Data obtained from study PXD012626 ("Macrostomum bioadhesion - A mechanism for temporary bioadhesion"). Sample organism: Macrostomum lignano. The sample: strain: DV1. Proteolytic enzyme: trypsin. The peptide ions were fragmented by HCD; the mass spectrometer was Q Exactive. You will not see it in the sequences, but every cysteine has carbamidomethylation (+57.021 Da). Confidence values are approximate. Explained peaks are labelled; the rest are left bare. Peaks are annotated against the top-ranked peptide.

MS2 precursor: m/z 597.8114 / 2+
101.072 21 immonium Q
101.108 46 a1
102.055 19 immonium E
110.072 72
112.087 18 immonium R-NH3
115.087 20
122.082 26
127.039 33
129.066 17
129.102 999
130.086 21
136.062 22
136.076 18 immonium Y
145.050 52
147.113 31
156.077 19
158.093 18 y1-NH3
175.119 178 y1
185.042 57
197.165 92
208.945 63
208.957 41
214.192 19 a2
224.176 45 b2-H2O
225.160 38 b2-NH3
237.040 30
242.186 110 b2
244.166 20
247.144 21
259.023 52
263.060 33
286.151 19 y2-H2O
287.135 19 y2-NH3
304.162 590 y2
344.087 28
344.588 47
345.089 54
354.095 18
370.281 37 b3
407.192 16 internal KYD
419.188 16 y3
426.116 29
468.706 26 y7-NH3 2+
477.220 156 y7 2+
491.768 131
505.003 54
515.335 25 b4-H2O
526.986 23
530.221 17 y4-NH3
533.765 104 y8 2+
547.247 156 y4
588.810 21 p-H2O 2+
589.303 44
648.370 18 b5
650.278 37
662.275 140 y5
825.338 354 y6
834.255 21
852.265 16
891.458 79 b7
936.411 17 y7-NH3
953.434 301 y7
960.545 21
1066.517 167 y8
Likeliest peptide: KLKYDQDER
Estimated confidence: 99%
Could also be: -
Formula: C51H83N15O18; Calculated monoisotopic mass: 1193.6041 Da; Share of listed intensity explained: 56%; Bonds covered: 8 of 8; Precursor neutral mass: 1193.608 Da; Order not fixed by the main ion series: none